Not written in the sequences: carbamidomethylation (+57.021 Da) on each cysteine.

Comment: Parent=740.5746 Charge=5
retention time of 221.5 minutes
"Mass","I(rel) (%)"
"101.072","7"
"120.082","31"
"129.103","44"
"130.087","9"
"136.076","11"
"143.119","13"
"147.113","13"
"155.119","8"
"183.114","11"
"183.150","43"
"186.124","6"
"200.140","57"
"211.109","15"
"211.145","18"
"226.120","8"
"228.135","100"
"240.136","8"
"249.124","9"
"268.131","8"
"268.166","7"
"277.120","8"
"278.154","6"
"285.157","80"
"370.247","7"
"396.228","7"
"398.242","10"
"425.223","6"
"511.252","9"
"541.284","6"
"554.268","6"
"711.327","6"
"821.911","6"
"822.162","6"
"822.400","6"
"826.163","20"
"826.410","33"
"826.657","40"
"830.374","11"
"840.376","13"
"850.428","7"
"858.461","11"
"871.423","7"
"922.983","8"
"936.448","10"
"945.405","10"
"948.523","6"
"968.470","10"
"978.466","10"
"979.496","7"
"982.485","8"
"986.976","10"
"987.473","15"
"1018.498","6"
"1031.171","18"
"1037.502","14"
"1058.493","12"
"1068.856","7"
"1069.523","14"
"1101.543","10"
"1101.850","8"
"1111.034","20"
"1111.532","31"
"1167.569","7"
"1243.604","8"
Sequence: NLGIPLGQDAEEKIFTTGDVNKDGKLDFEEFMK
Confidence in the match: 99%
Theoretical neutral mass: 3697.8185 Da
Error: +4.9 ppm
Cleavages seen: 19 of 32
Source protein: Mitochondrial adenyl nucleotide antiporter SLC25A24 (SLC25A24, Q6NUK1)
Protein positions: 50-82
Taxon: Homo sapiens
Neutral mass: 3697.837 Da
Peak annotations:
101.07 → imm. Q
120.08 → imm. F
129.10 → y1-18
130.09 → y1-17
147.11 → y1
183.15 → int. IP-28
186.12 → int. GK
200.14 → a2
211.11 → b2-17
211.15 → int. IP
228.14 → b2
249.12 → int. FT
268.13 → b3-17
268.17 → int. GIP
277.12 → int. FE
278.15 → y2
285.16 → b3
370.25 → a4
396.23 → int. PLGQ
398.24 → b4
425.22 → y3
511.25 → int. PLGQD
554.27 → y4
830.37 → y6
850.43 → y14^2+
936.45 → y16^2+
945.41 → y7
978.47 → y17-17^2+
986.98 → y17^2+
987.47 → y17^2+ isotope
1031.17 → y27^3+
1037.50 → y18^2+
1058.49 → y8
1068.86 → y28^3+
1111.03 → y19^2+
1111.53 → y19^2+ isotope
1167.57 → y20^2+
1243.60 → y10

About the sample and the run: Taxonomy: Homo sapiens. Recorded for this sample: material: cell line; strain: IOSE397. The protease used was trypsin. Ion dissociation was performed by HCD.